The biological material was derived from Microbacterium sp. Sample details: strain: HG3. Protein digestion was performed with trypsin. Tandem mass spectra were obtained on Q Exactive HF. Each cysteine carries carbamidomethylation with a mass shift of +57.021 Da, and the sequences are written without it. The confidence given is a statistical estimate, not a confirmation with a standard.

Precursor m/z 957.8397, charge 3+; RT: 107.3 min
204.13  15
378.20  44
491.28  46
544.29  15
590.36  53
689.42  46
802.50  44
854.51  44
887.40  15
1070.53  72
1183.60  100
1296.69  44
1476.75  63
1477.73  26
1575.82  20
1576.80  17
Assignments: 204.13 (y2), 378.20 (y4), 491.28 (y5), 590.36 (y6), 689.42 (y7), 802.50 (y8), 1476.75 (y14), 1575.82 (y15), 1070.53 (b11), 1183.60 (b12), 1296.69 (b13)
Likeliest peptide: LNDDRGTLAGGLIVSEDDEVLVVLSSGK [0.90]
Modified residues: none
Elemental formula: C122H207N33O46
Theoretical neutral mass: 2870.4873 Da
Bond coverage: 10 of 27